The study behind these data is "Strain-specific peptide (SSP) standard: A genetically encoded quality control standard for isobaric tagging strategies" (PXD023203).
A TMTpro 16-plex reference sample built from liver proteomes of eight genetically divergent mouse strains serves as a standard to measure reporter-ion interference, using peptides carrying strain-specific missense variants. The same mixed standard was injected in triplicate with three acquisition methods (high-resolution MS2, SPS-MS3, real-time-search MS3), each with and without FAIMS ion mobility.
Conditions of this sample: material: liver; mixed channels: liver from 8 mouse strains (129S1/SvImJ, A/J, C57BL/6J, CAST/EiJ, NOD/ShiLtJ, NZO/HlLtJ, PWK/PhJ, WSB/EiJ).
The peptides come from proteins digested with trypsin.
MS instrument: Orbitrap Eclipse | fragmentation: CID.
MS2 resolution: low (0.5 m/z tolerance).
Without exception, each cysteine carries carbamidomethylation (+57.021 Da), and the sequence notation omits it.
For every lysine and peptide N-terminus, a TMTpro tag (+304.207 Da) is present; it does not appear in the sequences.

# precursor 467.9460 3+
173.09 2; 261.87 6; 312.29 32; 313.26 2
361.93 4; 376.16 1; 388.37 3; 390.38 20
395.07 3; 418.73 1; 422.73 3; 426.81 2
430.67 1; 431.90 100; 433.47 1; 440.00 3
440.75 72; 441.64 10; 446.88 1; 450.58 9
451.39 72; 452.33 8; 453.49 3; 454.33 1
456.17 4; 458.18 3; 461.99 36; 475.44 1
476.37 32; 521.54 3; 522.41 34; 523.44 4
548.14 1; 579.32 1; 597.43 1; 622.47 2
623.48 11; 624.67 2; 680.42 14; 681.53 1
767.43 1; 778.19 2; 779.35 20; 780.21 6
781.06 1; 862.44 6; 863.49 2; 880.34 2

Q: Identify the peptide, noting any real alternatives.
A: YPDVTAK
Conf.: probable
Alternative assignments: nothing close

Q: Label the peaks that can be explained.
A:
ion	m/z
b5-H2O^2	431.90
b5^2	440.75
y1	451.39
precursor-H2O^3	461.99
y2	522.41
y3^2	312.29
b6^2	476.37
b4^2	390.38
b4	779.35
b3	680.42
y3	623.48
y1 13C	452.33
b4 13C	780.21
y2^2	261.87
b5-H2O	862.44
y2 13C	523.44
y4^2	361.93
y3 13C	624.67
b5-H2O 13C	863.49
b3 13C	681.53

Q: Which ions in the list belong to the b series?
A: b3, b4, b5 and b6.

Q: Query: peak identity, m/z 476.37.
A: For m/z 476.37, the assignment is b6^2: the first 6 residues (YPDVTA), charge 2+.

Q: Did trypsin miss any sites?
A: No missed cleavages.

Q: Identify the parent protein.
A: Cytochrome P450 2C38 (Cyp2c38, P56655), residues 316 to 322; number of other genes with the same peptide: 2.